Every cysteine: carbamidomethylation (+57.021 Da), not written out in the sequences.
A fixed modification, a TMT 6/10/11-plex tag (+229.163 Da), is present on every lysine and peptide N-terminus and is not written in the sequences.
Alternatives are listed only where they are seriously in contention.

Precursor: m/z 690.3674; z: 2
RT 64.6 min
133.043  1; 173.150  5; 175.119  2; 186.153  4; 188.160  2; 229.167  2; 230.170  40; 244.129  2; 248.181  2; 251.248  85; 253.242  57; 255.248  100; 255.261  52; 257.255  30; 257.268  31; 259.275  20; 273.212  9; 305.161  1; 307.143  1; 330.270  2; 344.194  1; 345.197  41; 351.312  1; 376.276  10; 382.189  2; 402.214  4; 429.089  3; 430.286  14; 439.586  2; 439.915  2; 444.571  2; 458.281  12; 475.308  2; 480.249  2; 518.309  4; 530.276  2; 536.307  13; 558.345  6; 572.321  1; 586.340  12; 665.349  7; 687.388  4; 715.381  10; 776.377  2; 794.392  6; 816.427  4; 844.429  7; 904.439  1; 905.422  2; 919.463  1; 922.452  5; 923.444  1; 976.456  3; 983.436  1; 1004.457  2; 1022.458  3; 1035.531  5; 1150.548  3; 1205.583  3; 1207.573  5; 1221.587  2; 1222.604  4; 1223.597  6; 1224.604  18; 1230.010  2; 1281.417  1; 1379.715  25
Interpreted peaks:
m/z 376.28: y1 +K
m/z 536.31: y2 +C
m/z 665.35: y3 +E
m/z 794.39: y4 +E
m/z 922.45: y5 +Q
m/z 1035.53: y6 +I
m/z 345.20: b1 +D
m/z 458.28: b2 +I
m/z 586.34: b3 +Q
m/z 715.38: b4 +E
m/z 844.43: b5 +E
m/z 1004.46: b6 +C
m/z 776.38: y4-H2O
m/z 904.44: y5-H2O
m/z 905.42: y5-NH3
m/z 430.29: a2
m/z 558.35: a3
m/z 687.39: a4
m/z 816.43: a5
m/z 976.46: a6
m/z 133.04: imm. C(cam)
m/z 230.17: intact tag
Rank 1: DIQEECK
Confidence: confident
PTMs: only the fixed ones; Formula: C52[13C]8H100N12[15N]2O20S; Precursor mass error: +2.5 ppm; Explained intensity: 28%; Cleavages seen: 6 of 6; Protein's organism: Cyprinodon variegatus; Observed mass: 1378.720 Da; Order not shown by the fragments: none

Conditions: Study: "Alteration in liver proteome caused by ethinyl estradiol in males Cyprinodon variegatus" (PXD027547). Biological source: Cyprinodon variegatus. Sample conditions: run type: fraction series; material: liver; sex: male; TMT mix: 5 ethinyl estradiol 100 ng/L pools and 5 solvent control (DMSO) pools; time: 7 days exposure. The digest was prepared with trypsin. Acquisition was done on LTQ Orbitrap Elite.